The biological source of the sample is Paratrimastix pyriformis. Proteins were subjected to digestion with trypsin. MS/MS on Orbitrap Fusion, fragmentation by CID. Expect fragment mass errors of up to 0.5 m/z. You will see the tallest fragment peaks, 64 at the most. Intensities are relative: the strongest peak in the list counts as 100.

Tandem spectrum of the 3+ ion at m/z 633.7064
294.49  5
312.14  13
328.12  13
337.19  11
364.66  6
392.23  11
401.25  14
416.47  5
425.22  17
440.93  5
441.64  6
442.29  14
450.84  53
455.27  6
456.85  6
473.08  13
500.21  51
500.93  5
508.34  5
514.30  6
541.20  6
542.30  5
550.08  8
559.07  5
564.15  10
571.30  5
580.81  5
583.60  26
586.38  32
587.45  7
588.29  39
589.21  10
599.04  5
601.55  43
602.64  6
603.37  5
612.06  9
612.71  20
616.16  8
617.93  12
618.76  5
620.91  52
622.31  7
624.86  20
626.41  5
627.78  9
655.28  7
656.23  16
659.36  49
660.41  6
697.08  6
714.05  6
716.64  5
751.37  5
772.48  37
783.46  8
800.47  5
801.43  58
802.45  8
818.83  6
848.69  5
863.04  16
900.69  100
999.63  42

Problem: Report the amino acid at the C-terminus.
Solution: Arginine (R).

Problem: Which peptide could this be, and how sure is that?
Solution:
#1 (+229.16)-SVGLSQVVQLAYLHR (confidence 0.99)

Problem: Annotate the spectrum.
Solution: b7 or y7 (900.69); b6 (801.43); y7^2 or b7^2 (450.84); b10^2 (620.91); y8^2 or b8^2 (500.21); y5 (659.36); b8 or y8 (999.63); y4 (588.29); y6 (772.48); b4 (586.38); y3 (425.22); b14^2 (863.04); b6^2 (401.25); y2 (312.14); b5^2 (337.19); y4 iso1 (589.21); b9^2 (564.15); b10-H2O^2 (612.06); parent-H2O^3 (627.78); b6 iso1 (802.45); y9^2 (550.08); b4 iso1 (587.45); y5 iso1 (660.41); b3-H2O (455.27); y12^2 (714.05); y4-NH3 (571.30)

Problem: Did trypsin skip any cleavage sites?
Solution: No.

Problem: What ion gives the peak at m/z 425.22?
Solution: The identity of the m/z 425.22 peak is y3: the last 3 residues (LHR), charge 1+.

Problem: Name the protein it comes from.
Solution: Tryptophanase (PAPYR_1484, A0ABQ8UYJ3), residues 384 to 398.